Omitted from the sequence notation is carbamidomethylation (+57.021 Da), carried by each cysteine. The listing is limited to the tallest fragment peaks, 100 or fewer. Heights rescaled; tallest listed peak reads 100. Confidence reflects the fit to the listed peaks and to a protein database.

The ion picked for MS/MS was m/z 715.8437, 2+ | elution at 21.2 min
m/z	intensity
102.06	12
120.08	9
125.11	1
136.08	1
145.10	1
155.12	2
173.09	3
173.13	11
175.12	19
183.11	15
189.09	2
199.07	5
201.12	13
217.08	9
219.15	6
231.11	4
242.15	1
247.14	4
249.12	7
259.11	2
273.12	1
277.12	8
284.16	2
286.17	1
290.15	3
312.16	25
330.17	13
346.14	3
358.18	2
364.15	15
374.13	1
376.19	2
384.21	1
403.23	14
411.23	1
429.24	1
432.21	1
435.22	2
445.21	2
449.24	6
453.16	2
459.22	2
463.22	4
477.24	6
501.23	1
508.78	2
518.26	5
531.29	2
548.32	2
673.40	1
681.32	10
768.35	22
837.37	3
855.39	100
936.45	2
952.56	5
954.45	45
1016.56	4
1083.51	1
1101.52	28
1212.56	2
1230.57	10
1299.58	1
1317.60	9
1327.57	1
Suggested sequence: LSEFVSSYDLDR
How sure: 0.99
Not ruled out: none found
Modified residues: none; Chemical formula: C63H95N15O23; Bond coverage: 11 of 11; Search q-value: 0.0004; Source protein: DNA replication licensing factor MCM2 (MCM2, P29469); Location: 825-836; Neutral mass: 1429.673 Da
Explained peaks:
* 175.12 = y1+ +R
* 290.15 = y2+ +D
* 403.23 = y3+ +L
* 518.26 = y4+ +D
* 681.32 = y5+ +Y
* 768.35 = y6+ +S
* 855.39 = y7+ +S
* 954.45 = y8+ +V
* 1101.52 = y9+ +F
* 1230.57 = y10+ +E
* 1317.60 = y11+ +S
* 201.12 = b2+ +LS
* 330.17 = b3+ +E
* 477.24 = b4+ +F
* 273.12 = y2-NH3+
* 501.23 = y4-NH3+
* 837.37 = y7-H2O+
* 936.45 = y8-H2O+
* 1083.51 = y9-H2O+
* 1212.56 = y10-H2O+
* 1299.58 = y11-H2O+
* 183.11 = b2-H2O+
* 312.16 = b3-H2O+
* 459.22 = b4-H2O+
* 173.13 = a2+
* 449.24 = a4+
* 189.09 = internal SE-CO
* 199.07 = internal SE-H2O
* 217.08 = internal SE
* 219.15 = internal FV-CO
* 247.14 = internal FV
* 249.12 = internal EF-CO
* 259.11 = internal EF-H2O
* 277.12 = internal EF
* 346.14 = internal SEF-H2O
* 358.18 = internal EFV-H2O
* 364.15 = internal SEF
* 376.19 = internal EFV
* 453.16 = internal SSYD
* 463.22 = internal SEFV
* 102.06 = imm. E
* 120.08 = imm. F
* 136.08 = imm. Y

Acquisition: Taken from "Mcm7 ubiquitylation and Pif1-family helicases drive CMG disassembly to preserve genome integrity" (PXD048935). The sample was sourced from Saccharomyces cerevisiae. Conditions of this sample: strain: W303 background; material: cell extract immunoprecipitate; time: mid S-phase; extract: IgG immunoprecipitation, gel lane cut into 40 slices. The protease used was trypsin. Data were collected on Orbitrap Exploris 480.